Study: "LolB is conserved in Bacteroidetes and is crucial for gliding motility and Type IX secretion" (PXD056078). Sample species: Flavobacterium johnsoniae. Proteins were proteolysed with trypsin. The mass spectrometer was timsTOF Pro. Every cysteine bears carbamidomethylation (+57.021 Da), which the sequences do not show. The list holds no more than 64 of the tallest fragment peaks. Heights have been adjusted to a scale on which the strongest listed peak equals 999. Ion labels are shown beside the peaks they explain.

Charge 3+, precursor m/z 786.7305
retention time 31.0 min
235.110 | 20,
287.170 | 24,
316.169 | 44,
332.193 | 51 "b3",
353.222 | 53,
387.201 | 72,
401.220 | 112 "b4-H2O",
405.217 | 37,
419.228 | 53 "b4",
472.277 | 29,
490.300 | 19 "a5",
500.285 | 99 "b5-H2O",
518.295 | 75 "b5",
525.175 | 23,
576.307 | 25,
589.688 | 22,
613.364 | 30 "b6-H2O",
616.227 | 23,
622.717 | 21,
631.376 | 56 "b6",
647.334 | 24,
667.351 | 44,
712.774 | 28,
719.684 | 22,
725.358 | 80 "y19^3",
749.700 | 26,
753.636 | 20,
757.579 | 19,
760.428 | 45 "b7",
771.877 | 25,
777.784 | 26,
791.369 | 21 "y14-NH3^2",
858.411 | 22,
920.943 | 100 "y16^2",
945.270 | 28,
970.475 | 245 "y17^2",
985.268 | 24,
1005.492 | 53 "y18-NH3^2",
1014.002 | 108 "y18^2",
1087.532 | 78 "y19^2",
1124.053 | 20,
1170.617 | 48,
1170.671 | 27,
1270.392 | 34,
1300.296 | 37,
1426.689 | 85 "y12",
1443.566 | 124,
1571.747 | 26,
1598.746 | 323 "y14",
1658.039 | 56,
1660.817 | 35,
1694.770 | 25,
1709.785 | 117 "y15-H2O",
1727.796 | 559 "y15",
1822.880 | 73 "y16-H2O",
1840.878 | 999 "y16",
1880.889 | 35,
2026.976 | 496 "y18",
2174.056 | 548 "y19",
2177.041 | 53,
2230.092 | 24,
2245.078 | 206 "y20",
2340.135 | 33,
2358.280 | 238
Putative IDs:
  IAFSVIEGDQQTTNDADRIHK (prob. 0.90)
Calculated monoisotopic mass: 2357.1612 Da | Precursor error: +3.6 ppm | Intensity explained: 75% | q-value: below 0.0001 | Protein's organism: Flavobacterium johnsoniae | Observed mass: 2357.170 Da